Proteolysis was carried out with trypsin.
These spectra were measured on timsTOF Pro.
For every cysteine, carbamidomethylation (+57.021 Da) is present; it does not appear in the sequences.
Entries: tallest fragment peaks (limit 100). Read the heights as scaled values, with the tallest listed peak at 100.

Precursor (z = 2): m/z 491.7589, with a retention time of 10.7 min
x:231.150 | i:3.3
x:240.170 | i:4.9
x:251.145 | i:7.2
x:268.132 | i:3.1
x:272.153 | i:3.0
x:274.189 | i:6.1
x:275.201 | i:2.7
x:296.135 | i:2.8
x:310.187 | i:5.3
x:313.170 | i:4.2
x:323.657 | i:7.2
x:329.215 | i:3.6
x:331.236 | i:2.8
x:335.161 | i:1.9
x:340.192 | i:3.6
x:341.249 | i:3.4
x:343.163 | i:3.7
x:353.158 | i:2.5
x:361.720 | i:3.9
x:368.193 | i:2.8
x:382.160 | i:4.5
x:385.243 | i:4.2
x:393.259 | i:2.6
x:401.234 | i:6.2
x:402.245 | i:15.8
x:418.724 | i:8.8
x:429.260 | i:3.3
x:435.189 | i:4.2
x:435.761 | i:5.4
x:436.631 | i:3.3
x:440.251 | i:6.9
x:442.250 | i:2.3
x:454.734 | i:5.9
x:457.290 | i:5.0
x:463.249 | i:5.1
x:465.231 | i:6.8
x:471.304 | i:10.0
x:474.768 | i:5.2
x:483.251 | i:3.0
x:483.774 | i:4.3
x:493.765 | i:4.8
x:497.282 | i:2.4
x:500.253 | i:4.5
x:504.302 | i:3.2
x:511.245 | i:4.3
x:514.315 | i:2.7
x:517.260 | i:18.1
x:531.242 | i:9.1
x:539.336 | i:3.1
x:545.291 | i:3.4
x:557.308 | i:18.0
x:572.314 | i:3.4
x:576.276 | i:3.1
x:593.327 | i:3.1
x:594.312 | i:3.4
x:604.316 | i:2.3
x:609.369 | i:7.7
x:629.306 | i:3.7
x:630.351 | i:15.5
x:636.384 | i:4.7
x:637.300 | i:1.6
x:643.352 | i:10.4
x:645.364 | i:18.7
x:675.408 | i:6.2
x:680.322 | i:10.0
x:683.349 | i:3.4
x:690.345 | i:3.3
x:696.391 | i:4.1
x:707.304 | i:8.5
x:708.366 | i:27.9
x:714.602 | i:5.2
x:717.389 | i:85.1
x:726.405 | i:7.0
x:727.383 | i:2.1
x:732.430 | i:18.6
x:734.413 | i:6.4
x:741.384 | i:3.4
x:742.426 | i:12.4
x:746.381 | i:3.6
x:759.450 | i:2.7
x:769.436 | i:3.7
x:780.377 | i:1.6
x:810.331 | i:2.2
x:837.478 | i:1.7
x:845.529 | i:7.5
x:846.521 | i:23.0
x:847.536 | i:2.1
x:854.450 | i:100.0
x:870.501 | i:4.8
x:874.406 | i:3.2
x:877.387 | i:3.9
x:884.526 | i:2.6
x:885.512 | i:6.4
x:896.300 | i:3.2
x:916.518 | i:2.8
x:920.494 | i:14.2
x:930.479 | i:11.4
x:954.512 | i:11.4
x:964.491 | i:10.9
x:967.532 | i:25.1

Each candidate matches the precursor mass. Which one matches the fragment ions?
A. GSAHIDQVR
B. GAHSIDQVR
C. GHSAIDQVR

Option B.

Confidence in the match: near certain
Identified fragments:
y2: 274.189
int. AHS: 296.135
int. DQV: 343.163
b4: 353.158
y3: 402.245
y7-H2O 2+: 418.724
y8-NH3 2+: 454.734
y8 2+: 463.249
parent-NH3 2+: 483.251
y4-NH3: 500.253
y5: 630.351
y6: 717.389
y7: 854.450